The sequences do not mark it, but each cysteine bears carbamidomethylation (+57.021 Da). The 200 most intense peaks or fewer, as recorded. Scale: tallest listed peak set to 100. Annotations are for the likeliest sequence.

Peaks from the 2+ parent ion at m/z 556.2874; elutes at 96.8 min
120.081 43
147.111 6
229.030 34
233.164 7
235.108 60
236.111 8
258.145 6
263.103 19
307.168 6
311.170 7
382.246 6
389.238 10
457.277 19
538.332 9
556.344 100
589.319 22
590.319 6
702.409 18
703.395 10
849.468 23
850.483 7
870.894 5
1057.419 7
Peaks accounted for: 147.111 = y1 +K; 389.238 = y3 +LE; 589.319 = y5 +AE; 702.409 = y6 +L; 849.468 = y7 +F; 263.103 = b2 +DF; 258.145 = y2-H2O; 235.108 = a2; 120.081 = immonium F; 236.111 = a2 13C; 590.319 = y5 13C
Match: DFFLAELEK
Posterior probability: 99%
Modifications: none | Formula: C53H78N10O16 | Bond coverage: 5 of 8 | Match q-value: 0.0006 | From protein: Kalirin (KALRN, O60229) | Location: 1988-1996 | Species: Homo sapiens | Neutral mass: 1110.560 Da | Stretches of unproven order: D1-F2, A5-E6, L7-E8

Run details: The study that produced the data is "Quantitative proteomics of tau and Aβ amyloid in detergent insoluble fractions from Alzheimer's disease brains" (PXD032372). The sample analysed here came from Homo sapiens. The digesting enzyme was trypsin. Peptides were fragmented with HCD and the spectra were recorded on Orbitrap Eclipse.